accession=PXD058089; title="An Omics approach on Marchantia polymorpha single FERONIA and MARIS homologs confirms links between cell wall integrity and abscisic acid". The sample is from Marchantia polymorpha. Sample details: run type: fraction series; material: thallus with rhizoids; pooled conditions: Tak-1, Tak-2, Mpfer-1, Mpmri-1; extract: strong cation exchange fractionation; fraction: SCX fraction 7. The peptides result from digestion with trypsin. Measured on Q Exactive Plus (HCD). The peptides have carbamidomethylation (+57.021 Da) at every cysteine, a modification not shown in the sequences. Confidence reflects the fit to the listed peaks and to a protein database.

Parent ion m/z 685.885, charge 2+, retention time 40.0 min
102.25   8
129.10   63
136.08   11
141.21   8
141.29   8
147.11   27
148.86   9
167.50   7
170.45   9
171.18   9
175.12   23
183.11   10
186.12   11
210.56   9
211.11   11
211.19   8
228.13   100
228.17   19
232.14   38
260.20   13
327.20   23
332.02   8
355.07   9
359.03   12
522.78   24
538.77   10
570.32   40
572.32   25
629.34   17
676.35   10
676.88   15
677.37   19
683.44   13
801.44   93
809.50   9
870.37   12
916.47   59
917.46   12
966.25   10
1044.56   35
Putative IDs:
1. LNVKDPTNQTLK (0.99)
Modifications: none; Monoisotopic mass: 1369.7565 Da; Intensity explained: 68%; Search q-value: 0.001; Source protein: C2 domain-containing protein (AXG93_1783s1160, A0A176VCT9); Organism: Marchantia polymorpha; Residues the ladder does not order: P6-T10
Peak identities:
102.25   8 ?
129.10   63 y(1)-H2O
136.08   11 ?
141.21   8 ?
141.29   8 ?
147.11   27 y(1)
148.86   9 ?
167.50   7 ?
170.45   9 ?
171.18   9 ?
175.12   23 ?
183.11   10 ?
186.12   11 ?
210.56   9 ?
211.11   11 b(2)-NH3
211.19   8 ?
228.13   100 b(2)
228.17   19 int. VK
232.14   38 ?
260.20   13 y(2)
327.20   23 b(3)
332.02   8 ?
355.07   9 ?
359.03   12 ?
522.78   24 y(9)(2+)
538.77   10 ?
570.32   40 b(5)
572.32   25 y(10)(2+)
629.34   17 y(11)(2+)
676.35   10 ?
676.88   15 parent-H2O(2+)
677.37   19 parent-NH3(2+)
683.44   13 ?
801.44   93 y(7)
809.50   9 ?
870.37   12 ?
916.47   59 y(8)
917.46   12 ?
966.25   10 ?
1044.56   35 y(9)